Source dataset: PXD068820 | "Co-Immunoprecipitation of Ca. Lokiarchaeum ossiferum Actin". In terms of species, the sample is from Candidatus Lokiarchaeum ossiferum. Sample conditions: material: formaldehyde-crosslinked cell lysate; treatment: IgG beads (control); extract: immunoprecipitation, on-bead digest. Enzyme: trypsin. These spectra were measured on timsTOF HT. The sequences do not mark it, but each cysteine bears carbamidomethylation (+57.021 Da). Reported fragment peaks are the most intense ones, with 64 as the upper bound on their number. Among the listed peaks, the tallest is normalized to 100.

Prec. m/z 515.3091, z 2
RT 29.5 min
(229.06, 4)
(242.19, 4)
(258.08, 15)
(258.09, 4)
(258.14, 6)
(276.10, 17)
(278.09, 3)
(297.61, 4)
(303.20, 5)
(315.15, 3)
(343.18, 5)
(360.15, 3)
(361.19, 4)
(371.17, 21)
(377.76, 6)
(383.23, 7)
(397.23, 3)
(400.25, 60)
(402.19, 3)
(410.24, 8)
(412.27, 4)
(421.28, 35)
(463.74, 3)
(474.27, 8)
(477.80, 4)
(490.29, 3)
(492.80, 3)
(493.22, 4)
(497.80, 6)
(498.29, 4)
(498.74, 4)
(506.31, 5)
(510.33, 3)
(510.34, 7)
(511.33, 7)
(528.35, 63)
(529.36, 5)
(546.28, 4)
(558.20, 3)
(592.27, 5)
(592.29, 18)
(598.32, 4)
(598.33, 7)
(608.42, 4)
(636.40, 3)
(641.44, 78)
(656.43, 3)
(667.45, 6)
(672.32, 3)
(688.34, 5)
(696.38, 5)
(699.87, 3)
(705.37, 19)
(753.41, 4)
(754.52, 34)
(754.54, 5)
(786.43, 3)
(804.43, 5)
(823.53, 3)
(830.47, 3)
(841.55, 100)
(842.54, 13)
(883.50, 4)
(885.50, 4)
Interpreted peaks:
| m/z | ion |
|---|---|
| 303.20 | y3 |
| 400.25 | y4 |
| 528.35 | y5 |
| 641.44 | y6 |
| 754.52 | y7 |
| 377.76 | y7^2 |
| 841.55 | y8 |
| 421.28 | y8^2 |
| 276.10 | b3 |
| 883.50 | b9 |
| 383.23 | y4-17 |
| 511.33 | y5-17 |
| 823.53 | y8-18 |
| 412.27 | y8-18^2 |
| 477.80 | y9-18^2 |
| 258.09 | b3-18 |
| 371.17 | b4-18 |
| 506.31 | precursor-18^2 |
Ranking:
#1 GMSLIKPGVK	99%
Modified residues: none | Precursor error: -1.5 ppm | Organism: Candidatus Lokiarchaeum | Observed mass: 1028.604 Da | Residues the ladder does not order: G1-M2, G8-V9